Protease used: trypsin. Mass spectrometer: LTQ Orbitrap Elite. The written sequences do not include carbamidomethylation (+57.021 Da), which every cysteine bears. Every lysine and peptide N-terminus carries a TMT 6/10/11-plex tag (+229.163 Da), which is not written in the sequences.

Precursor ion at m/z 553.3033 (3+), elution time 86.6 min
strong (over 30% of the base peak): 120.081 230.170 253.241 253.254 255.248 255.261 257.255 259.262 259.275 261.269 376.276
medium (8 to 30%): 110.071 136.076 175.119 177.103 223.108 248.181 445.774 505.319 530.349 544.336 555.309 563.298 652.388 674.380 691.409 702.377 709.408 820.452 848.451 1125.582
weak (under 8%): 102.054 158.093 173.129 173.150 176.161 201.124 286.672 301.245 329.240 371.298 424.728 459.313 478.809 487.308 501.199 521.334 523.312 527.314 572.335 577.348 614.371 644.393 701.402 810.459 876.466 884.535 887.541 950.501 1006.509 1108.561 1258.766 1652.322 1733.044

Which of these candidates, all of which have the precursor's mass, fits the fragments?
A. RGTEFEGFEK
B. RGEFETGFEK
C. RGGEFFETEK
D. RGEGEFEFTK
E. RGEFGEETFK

B, i.e. RGEFETGFEK.

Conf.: near certain, 99%
Fragment annotation:
- 102.054: Imm-E
- 120.081: Imm-F
- 230.170: whole tag
- 286.672: b3²⁺
- 376.276: y1
- 424.728: b5²⁺
- 487.308: y2-H2O
- 505.319: y2
- 544.336: a3
- 555.309: b3-NH3
- 572.335: b3
- 652.388: y3
- 702.377: b4-NH3
- 709.408: y4
- 810.459: y5
- 820.452: a5
- 848.451: b5
- 1006.509: b7